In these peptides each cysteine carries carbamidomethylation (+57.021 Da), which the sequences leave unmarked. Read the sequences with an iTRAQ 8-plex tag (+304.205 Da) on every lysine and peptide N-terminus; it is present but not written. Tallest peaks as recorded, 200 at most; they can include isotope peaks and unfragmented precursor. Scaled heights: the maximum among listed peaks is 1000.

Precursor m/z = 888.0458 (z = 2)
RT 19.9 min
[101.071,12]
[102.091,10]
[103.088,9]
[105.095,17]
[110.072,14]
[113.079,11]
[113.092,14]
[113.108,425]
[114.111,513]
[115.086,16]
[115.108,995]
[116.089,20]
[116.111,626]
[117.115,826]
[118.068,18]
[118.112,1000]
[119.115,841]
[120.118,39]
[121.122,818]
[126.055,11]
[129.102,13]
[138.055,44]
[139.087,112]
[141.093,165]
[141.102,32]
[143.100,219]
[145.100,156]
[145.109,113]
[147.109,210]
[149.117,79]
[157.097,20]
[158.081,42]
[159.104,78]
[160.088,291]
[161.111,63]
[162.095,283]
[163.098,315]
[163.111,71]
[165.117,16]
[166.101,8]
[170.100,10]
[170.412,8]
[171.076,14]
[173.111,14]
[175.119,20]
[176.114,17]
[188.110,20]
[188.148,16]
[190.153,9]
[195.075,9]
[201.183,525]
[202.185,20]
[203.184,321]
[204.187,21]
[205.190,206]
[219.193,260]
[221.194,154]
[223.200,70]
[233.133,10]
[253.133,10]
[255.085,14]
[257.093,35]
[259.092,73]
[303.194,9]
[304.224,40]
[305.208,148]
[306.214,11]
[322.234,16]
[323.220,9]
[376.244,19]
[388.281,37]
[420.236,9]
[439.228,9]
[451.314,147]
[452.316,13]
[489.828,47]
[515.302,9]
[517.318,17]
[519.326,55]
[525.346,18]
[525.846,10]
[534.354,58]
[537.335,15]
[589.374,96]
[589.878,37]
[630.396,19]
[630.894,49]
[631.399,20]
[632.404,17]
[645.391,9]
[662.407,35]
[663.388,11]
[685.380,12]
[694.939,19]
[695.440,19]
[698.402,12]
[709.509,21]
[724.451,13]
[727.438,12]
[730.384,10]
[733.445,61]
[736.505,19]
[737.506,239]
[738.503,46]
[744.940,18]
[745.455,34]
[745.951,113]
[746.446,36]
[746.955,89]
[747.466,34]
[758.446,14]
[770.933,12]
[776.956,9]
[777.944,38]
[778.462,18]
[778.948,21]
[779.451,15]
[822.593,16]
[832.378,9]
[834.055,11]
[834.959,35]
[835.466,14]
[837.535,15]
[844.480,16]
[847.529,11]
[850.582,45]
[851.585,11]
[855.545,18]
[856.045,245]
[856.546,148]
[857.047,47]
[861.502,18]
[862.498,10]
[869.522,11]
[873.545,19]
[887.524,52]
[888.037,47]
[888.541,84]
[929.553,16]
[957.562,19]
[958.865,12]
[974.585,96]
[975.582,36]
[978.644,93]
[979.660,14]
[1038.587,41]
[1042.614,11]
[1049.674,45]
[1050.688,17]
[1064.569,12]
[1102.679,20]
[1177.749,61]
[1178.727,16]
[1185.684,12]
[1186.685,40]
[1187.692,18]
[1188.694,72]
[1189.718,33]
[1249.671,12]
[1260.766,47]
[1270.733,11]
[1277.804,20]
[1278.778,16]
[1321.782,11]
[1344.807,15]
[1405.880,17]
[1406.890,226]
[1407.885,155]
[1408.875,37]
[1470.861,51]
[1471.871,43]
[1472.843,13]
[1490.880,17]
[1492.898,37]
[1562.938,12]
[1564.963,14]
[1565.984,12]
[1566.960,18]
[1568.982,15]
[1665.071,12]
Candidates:
1. KLQAQM(+15.99)K: 0.90
Mods: oxidation on M6 | Error: -7.5 ppm | Backbone bonds with an ion: 6 of 6 | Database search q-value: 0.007
Assigned peaks: immonium Q at 101.071 | reporter at 113.108 | reporter at 114.111 | reporter at 115.108 | reporter at 116.111 | reporter at 117.115 | reporter at 118.112 | reporter at 119.115 | reporter at 120.118 | reporter at 121.122 | tag ion at 305.208 | tag ion 13C at 306.214 | y1 at 451.314 | y1 13C at 452.316 | b4^2 at 525.346 | b4^2 13C at 525.846 | y2-64 at 534.354 | b5^2 at 589.374 | b5^2 13C at 589.878 | y3-64 at 662.407 | a1 at 709.509 | y4-64 at 733.445 | b1 at 737.506 | b1 13C at 738.503 | a2 at 822.593 | b2 at 850.582 | b2 13C at 851.585 | precursor-64^2 at 856.045 | precursor-64^2 13C at 856.546 | precursor-64^2 13C2 at 857.047 | y5-64 at 861.502 | y5-64 13C at 862.498 | y6-64 at 974.585 | y6-64 13C at 975.582 | b3 at 978.644 | y6 at 1038.587 | b4 at 1049.674 | b5 at 1177.749

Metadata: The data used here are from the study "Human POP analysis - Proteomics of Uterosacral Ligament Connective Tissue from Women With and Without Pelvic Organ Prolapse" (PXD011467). organism=Homo sapiens. The sample: material: uterosacral ligament connective tissue. Protease: trypsin. Acquisition instrument: Q Exactive.